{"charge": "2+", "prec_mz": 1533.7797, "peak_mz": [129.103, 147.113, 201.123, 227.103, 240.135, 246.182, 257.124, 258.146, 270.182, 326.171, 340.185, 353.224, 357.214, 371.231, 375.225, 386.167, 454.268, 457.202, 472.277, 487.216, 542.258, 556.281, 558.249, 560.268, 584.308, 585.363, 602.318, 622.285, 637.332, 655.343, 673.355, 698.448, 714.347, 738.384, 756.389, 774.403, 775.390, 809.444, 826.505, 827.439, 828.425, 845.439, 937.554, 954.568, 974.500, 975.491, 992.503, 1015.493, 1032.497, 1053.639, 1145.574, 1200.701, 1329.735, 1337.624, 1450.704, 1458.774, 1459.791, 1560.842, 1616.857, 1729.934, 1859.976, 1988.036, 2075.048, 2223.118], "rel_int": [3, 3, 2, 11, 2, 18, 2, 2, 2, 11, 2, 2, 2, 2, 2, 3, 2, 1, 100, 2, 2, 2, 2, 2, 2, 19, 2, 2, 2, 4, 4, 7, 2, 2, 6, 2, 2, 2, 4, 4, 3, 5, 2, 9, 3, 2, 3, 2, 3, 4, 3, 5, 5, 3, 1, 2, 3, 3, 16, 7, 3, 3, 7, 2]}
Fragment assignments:
  129.10 y1-H2O
  147.11 y1
  201.12 int. VT
  227.10 int. PE
  240.14 int. GVT-H2O
  246.18 y2
  257.12 int. QQ
  258.15 int. GVT
  270.18 b3
  326.17 int. PEV
  340.19 int. LPE
  353.22 b4-H2O
  357.21 y3-H2O
  371.23 b4
  375.23 y3
  454.27 y4-H2O
  472.28 y4
  584.31 b7-H2O
  585.36 y5
  602.32 b7
  655.34 b8-H2O
  673.36 b8
  698.45 y6
  756.39 b9-H2O
  774.40 b9
  826.51 y7
  827.44 b10-H2O
  845.44 b10
  954.57 y8
  974.50 b11-H2O
  992.50 b11
  1053.64 y9
  1200.70 y10
  1329.74 y11
  1337.62 b14
  1450.70 b15
  1458.77 y12
  1616.86 y14
  1729.93 y15
  1988.04 y17
  2075.05 y18
Leading candidate: LGVTSGSATAFSEELGTEEFVQQLLPEVK
Assignment confidence: confident
Next best: none in contention
Modified residues: none
Matched intensity: 85%
Cleavages seen: 22 of 28
Species: Bacillus subtilis
Measured neutral mass: 3065.545 Da
Order taken from the database: L1-V3, S5-S7, G16-T17

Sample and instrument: The sample was sourced from Bacillus subtilis subsp. subtilis str. 168. Proteolysis: trypsin. MS/MS acquired on Q Exactive.